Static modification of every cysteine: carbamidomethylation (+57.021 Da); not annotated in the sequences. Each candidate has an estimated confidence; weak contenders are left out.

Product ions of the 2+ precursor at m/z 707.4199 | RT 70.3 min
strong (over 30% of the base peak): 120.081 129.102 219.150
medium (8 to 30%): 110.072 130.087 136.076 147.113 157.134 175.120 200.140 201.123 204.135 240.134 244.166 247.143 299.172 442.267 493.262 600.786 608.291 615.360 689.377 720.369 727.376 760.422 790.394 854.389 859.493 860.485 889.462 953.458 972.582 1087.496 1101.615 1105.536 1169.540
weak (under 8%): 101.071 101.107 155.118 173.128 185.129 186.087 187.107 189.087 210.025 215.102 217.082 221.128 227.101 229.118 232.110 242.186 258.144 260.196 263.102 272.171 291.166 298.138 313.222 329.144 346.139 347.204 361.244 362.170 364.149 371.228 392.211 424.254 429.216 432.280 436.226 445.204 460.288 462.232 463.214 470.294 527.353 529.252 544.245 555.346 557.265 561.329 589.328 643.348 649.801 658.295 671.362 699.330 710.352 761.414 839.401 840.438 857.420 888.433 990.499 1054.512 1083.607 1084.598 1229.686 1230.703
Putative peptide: ALKEIVAQEATLK
Estimated probability: 0.99
Elemental formula: C63H112N16O20
Theoretical neutral mass: 1412.8239 Da
Share of listed intensity explained: 40%
Bonds covered: 11 of 12
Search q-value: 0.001
From protein: Thymosin beta (DPMN_113171, A0A9D4KH13)
Residues: 135-147
Observed mass: 1412.825 Da
Annotated peaks: 101.071 imm. Q, 101.107 imm. K, 129.102 y1-H2O, 130.087 y1-NH3, 147.113 y1, 157.134 a2, 185.129 b2, 242.186 y2-H2O, 260.196 y2, 299.172 internal VAQ, 313.222 b3, 329.144 internal AQE, 361.244 y3, 371.228 internal LKE, 424.254 b4-H2O, 432.280 y4, 442.267 b4, 470.294 internal KEIV, 527.353 a5, 555.346 b5, 561.329 y5, 615.360 y11^2, 671.362 y6-H2O, 689.377 y6, 760.422 y7, 859.493 y8, 972.582 y9, 1083.607 y10-H2O, 1084.598 y10-NH3, 1101.615 y10, 1229.686 y11

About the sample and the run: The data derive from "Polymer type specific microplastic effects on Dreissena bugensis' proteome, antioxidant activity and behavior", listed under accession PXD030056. The material is from Dreissena rostriformis bugensis. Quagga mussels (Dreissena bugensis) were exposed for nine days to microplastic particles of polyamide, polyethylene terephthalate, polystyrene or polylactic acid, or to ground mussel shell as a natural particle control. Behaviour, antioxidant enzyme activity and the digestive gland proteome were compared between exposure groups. Sample conditions: material: digestive gland. Cleaved with trypsin. The instrument was Q Exactive HF-X.